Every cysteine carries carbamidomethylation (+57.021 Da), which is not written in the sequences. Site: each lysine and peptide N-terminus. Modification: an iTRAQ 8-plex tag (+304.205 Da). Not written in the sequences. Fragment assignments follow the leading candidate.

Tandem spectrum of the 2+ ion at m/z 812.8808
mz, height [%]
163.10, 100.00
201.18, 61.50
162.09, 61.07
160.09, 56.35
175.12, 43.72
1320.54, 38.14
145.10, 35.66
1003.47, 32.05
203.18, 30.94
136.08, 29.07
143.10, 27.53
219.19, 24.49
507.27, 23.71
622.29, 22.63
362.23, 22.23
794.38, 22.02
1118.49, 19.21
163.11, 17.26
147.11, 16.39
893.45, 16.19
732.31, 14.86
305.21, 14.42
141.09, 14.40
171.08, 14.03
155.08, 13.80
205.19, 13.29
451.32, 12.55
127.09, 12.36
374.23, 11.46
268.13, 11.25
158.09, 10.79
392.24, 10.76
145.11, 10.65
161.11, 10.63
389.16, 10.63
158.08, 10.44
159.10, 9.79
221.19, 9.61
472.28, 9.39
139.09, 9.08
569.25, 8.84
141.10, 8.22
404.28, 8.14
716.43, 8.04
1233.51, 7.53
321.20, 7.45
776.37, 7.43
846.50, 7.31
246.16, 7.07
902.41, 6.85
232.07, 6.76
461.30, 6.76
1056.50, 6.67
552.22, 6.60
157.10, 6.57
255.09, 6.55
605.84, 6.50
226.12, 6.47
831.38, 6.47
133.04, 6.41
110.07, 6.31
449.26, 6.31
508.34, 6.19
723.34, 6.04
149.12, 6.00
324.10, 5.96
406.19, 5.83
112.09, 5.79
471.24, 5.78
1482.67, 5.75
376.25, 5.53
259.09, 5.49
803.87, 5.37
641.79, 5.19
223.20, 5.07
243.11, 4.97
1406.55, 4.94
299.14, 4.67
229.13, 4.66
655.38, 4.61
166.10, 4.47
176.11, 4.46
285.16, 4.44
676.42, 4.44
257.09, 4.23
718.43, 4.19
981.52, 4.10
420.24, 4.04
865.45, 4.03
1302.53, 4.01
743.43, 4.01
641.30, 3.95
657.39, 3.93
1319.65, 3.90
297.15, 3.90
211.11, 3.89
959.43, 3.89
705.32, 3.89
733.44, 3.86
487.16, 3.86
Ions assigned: y(1) +R (175.12) | y(2) +A (246.16) | y(3) +C (406.19) | y(4) +Y (569.25) | y(5) +Y (732.31) | y(6) +V (831.38) | y(7) +A (902.41) | y(8) +T (1003.47) | y(9) +D (1118.49) | y(10) +D (1233.51) | b(1) +S (392.24) | b(2) +D (507.27) | b(3) +D (622.29) | b(4) +T (723.34) | b(5) +A (794.38) | b(6) +V (893.45) | b(7) +Y (1056.50) | y(1)-NH3 (158.09) | y(2)-NH3 (229.13) | y(3)-NH3 (389.16) | y(4)-NH3 (552.22) | b(4)-H2O (705.32) | b(5)-H2O (776.37) | a(6) (865.45) | prec-H2O(2+) (803.87) | Imm-R-NH3 (112.09) | Imm-C(cam) (133.04) | Imm-Y (136.08) | tag ion (305.21)
Sequences that fit: {"SDDTAVYYCAR": "near certain"}
Chemical formula: C62[13C]7H105N18[15N]O24S; Calculated monoisotopic mass: 1623.7506 Da; Mass error: -2.2 ppm; Bond coverage: 10 of 10; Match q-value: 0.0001; Measured neutral mass: 1623.747 Da

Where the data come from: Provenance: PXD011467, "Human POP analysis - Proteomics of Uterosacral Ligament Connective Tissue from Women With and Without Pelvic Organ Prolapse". This sample is of Homo sapiens origin. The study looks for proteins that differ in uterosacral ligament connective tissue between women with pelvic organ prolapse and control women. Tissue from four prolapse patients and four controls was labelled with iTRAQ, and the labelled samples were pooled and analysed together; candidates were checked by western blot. Digest: trypsin. Instrument: Q Exactive.